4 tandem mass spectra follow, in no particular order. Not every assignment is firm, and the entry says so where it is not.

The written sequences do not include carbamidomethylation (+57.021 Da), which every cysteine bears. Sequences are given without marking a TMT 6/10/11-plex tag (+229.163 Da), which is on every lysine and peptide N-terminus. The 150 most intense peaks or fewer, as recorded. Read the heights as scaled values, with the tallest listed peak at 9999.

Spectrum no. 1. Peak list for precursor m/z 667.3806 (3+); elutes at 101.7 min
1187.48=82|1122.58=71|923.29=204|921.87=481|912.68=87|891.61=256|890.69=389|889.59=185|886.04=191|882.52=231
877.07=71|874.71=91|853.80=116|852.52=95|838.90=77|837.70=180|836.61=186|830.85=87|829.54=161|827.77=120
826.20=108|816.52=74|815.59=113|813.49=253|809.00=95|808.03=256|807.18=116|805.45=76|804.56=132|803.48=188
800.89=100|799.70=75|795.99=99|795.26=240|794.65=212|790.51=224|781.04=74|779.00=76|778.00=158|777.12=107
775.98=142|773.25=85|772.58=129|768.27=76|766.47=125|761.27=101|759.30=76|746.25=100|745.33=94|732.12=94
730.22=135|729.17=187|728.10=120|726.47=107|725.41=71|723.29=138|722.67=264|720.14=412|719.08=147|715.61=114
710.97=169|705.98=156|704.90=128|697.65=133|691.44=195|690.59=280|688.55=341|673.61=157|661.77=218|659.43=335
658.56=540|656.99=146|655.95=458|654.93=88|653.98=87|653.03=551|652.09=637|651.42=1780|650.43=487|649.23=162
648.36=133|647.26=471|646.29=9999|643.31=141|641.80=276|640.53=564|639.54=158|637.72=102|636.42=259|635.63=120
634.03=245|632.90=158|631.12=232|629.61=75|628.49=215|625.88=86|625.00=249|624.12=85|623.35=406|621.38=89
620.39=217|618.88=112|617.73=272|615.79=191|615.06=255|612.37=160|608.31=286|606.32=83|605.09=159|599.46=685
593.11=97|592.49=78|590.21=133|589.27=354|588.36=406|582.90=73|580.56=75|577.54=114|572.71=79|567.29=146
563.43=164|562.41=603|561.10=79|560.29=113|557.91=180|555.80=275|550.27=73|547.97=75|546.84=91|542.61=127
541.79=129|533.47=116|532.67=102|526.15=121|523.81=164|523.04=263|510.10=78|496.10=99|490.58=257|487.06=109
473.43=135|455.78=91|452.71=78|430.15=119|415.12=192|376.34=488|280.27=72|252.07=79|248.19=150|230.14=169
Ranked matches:
1. KGSM(ox)TMSIQWK (55%)
2. KGSMTM(ox)SIQWK (30%)
The fragments leave the site open.
Assignments for the first candidate: 599.46 (b7^2+), 562.41 (y2), 376.34 (y1), 655.95 (b8^2+), 720.14 (b9^2+), 890.69 (y5), 690.59 (y3), 490.58 (b5^2+), 891.61 (y5 isotope), 563.43 (y2 isotope)

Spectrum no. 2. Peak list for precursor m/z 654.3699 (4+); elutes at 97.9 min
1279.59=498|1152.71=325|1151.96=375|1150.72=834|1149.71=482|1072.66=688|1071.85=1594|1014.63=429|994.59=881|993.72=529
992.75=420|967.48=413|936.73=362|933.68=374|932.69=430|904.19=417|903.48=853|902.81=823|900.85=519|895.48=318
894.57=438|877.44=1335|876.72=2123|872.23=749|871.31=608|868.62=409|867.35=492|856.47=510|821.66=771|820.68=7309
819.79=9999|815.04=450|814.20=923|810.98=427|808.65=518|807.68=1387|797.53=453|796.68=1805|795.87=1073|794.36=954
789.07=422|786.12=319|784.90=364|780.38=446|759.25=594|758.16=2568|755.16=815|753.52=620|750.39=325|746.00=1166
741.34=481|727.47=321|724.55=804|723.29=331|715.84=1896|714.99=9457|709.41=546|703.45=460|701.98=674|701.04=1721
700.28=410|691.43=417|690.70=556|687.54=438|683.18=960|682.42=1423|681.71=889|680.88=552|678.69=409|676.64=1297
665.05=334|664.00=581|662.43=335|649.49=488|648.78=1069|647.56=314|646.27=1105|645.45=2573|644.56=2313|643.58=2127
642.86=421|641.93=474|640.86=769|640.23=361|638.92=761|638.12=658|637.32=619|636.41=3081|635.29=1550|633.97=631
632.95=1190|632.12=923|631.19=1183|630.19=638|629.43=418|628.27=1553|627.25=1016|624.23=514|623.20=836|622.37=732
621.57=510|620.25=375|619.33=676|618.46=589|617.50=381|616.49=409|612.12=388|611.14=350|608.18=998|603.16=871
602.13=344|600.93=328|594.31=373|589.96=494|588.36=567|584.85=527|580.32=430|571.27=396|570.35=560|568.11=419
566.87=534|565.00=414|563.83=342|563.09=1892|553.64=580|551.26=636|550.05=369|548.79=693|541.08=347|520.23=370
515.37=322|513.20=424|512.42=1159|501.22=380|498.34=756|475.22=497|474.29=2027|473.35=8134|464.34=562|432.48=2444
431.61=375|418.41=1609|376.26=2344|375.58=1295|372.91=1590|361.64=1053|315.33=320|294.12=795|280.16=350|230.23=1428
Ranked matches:
1. KYICTYINVQERDPK (99%)
Calculated monoisotopic mass: 2613.4557 Da
Assignments: 714.99 (b13^3+), 473.35 (y2), 758.16 (b8^2+), 432.48 (b3^2+), 376.26 (y1), 644.56 (b6^2+), 876.72 (y12^2+), 474.29 (y2 isotope), 563.09 (b5^2+), 796.68 (y11^2+), 701.04 (b7^2+), 1071.85 (b13^2+), 372.91 (y4^2+), 807.68 (b9^2+), 676.64 (b12^3+ or y14^3+), 746.00 (y10^2+), 512.42 (b4^2+), 608.18 (y8^2+), 588.36 (y3)

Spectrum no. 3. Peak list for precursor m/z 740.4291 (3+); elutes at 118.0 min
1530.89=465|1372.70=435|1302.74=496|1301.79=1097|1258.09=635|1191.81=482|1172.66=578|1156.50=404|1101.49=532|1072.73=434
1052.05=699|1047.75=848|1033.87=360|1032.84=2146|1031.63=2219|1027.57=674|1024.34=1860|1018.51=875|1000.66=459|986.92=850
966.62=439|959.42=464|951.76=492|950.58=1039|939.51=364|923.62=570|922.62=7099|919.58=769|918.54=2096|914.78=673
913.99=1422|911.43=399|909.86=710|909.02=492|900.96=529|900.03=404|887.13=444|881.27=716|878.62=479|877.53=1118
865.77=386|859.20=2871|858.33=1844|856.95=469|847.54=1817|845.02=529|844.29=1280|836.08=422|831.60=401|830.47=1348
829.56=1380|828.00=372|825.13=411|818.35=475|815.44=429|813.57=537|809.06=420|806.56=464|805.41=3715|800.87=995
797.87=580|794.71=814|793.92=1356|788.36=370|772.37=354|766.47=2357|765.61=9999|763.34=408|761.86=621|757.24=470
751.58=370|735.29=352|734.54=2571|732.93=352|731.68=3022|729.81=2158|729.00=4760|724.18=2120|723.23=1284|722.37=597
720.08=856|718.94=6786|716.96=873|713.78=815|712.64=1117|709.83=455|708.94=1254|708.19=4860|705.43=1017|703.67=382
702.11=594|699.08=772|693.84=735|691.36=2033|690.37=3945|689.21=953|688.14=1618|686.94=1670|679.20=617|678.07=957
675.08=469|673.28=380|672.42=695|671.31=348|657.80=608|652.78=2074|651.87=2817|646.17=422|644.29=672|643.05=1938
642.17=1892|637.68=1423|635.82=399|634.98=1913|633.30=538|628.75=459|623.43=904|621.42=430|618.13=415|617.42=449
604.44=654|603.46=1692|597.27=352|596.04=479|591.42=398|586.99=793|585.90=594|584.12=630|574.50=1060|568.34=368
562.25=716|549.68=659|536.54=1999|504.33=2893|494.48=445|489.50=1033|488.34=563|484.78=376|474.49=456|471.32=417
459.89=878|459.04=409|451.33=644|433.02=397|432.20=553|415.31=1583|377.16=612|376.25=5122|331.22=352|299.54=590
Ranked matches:
1. IKELETELDGEQK (99%)
Calculated monoisotopic mass: 2218.2665 Da
Assignments: 765.61 (b9^2+), 922.62 (b12^2+), 376.25 (y1), 708.19 (b8^2+), 690.37 (y4), 805.41 (y5), 504.33 (y2), 651.87 (b7^2+), 734.54 (p-H2O^3+), 918.54 (y6), 691.36 (y4 isotope), 536.54 (b5^2+), 858.33 (b11^2+), 686.94 (y10-H2O^2+), 415.31 (b3^2+), 913.99 (b12-NH3^2+ or b12-H2O^2+), 829.56 (b3), 793.92 (b10^2+), 1301.79 (b7), 459.89 (y6^2+), 919.58 (y6 isotope), 377.16 (y1 isotope), 1172.66 (b6), 633.30 (y3), 1302.74 (b7 isotope), 806.56 (y5 isotope), 788.36 (y5-NH3)

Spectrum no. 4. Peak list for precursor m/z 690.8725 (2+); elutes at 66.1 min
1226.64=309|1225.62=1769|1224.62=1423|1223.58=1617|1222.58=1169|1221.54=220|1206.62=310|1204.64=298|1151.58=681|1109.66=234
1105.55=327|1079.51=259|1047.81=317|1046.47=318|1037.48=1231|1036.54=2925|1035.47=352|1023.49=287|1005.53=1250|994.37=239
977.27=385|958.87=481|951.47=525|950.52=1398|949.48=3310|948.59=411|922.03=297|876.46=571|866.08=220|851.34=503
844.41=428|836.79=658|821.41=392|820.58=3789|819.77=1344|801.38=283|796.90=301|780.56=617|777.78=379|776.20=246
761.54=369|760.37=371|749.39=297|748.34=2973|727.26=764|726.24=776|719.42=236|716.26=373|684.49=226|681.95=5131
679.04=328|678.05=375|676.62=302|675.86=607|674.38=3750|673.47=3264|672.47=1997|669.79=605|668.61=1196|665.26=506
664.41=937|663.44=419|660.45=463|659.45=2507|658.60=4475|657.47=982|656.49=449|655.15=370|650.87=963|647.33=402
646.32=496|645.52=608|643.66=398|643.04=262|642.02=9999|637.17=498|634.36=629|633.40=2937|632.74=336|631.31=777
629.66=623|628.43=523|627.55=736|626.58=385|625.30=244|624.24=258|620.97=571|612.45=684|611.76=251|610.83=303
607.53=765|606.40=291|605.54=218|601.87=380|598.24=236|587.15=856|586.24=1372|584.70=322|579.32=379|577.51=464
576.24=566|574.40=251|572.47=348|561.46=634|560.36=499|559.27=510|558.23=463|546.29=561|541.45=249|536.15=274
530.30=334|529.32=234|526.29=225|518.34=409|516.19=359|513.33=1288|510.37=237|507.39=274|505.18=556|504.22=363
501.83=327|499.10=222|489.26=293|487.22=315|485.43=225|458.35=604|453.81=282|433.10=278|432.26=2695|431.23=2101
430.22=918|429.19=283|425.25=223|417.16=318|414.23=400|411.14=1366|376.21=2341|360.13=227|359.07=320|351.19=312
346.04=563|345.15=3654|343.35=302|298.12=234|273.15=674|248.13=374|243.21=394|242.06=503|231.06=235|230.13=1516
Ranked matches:
1. SDGGSDSGIK (85%)
Calculated monoisotopic mass: 1379.7298 Da
Assignments: 681.95 (p-H2O^2+), 949.48 (y8), 748.34 (b6 or y5), 633.40 (y4), 432.26 (b2), 376.21 (y1), 950.52 (y8 isotope), 1005.53 (b9), 634.36 (y4 isotope), 414.23 (b2-H2O), 433.10 (b2 isotope)

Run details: The sample was prepared from Homo sapiens. Digested with trypsin. MS instrument: Orbitrap Fusion | fragmentation: CID. The fragment scans are low resolution (about ±0.5 m/z).